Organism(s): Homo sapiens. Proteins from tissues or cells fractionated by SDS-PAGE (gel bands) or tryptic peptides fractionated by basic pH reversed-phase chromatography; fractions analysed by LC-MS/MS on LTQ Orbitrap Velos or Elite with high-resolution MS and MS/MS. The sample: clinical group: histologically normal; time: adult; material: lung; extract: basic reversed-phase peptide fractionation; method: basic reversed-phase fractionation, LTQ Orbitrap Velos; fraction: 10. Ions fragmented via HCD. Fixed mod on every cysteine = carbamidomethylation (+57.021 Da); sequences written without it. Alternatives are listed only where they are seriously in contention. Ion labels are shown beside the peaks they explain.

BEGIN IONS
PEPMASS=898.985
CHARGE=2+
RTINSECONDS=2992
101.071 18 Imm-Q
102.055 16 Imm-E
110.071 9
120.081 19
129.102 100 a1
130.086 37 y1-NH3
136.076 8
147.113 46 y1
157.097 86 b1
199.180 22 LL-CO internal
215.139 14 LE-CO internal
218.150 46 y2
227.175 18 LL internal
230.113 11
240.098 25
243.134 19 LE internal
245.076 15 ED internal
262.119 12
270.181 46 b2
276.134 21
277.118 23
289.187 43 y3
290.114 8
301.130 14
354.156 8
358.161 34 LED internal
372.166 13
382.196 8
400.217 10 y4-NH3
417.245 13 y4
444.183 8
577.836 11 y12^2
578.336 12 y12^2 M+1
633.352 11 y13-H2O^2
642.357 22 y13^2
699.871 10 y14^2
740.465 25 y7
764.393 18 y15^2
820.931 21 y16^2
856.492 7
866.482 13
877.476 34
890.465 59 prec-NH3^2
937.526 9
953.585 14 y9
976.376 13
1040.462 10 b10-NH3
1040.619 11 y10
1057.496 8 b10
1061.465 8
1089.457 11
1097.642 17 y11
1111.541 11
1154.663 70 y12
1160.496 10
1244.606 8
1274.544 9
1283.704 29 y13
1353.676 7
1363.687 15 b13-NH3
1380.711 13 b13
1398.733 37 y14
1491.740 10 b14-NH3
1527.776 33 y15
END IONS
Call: [Carbamyl]-LLEDEGGSGRPLLQAAK, probability 99%
Monoisotopic mass: 1795.9428 Da; Share of listed intensity explained: 76%; Protein's organism: Homo sapiens; Neutral mass: 1795.955 Da; Stretches of unproven order: G9-R10, P11-L13